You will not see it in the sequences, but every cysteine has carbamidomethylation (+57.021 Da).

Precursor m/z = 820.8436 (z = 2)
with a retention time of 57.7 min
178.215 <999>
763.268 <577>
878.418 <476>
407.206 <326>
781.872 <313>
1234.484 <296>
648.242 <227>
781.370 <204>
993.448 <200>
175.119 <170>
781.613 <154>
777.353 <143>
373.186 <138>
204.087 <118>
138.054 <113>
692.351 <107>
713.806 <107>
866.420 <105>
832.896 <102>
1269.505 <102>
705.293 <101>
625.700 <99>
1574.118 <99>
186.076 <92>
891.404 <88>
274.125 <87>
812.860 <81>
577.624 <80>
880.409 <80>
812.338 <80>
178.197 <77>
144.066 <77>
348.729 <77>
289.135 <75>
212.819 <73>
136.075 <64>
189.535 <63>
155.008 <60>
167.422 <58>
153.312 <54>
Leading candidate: SERCDDWGLDTMR
Confidence: very high, 99%
Calculated mass: 1639.6719 Da
Error: +0.5 ppm
Neutral mass: 1639.673 Da
Order not fixed by the main ion series: S1-R3, C4-D5, G8-D10, T11-M12
Peak assignments: 175.12 (y1), 407.21 (y3), 692.35 (y6), 878.42 (y7), 993.45 (y8), 373.19 (b3), 648.24 (b5), 763.27 (b6), 1234.48 (b10), 289.14 (y2-NH3), 812.34 (p-NH3(2+))

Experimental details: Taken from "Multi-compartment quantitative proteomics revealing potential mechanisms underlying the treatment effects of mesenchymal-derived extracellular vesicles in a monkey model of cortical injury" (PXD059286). The analysed material came from Macaca mulatta. Sample details: material: depleted plasma; health: cortical injury of primary motor cortex; time: 14 days after injury (before second infusion). Digestion was done with trypsin. The instrument in this experiment was Orbitrap Fusion Lumos; ions were fragmented by HCD.